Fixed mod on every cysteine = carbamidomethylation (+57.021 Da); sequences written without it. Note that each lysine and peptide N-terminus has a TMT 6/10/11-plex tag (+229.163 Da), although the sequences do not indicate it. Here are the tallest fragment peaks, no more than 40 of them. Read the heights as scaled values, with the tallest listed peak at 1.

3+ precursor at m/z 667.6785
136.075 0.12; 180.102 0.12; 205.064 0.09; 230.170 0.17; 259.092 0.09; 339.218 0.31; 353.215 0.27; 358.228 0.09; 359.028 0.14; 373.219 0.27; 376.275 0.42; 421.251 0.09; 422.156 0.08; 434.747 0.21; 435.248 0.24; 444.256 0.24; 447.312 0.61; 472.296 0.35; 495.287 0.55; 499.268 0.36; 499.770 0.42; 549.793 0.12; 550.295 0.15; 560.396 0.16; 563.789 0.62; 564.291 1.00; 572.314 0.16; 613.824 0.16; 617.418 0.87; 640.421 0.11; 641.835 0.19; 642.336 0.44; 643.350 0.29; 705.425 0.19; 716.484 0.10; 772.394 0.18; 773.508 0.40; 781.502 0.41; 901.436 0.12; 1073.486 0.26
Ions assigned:
373.219  y3+ +PTR
444.256  y4+ +A
572.314  y5+ +Q
643.350  y6+ +A
772.394  y7+ +E
901.436  y8+ +E
1073.486  y10+ +GD
472.296  b2+ +EL
781.502  b5+ +PVL
230.170  tag ion
Interpretation: ELPVLM(ox)GDEEAQAPTR
Probability: 99%
Other candidates: none found
Modifications: oxidation on M6
Calculated monoisotopic mass: 2000.0087 Da
Share of listed intensity explained: 22%
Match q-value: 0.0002
From protein: Protein TolQ (tolQ, A0A6P1ZJJ5)
Location: 218-233
Organism: Oceanidesulfovibrio marinus
Neutral mass: 2000.014 Da
Order not fixed by the main ion series: E1-L2, P3-L5, G7-D8, P14-R16
Looks chimeric with: QHPLYEEVGVGLAK (3+), giving y1+ 376.275, y2+ 447.312, b2+ 495.287, y3+ 560.396, y4+ 617.418, b4+ 705.425, y5+ 716.484, y6+ 773.508

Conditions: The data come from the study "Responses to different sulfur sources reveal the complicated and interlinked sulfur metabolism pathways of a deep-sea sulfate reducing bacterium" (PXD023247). Organism: Oceanidesulfovibrio marinus. The protein sample was treated with trypsin for digestion. The mass spectrometer used was Q Exactive Plus, with HCD as the fragmentation method.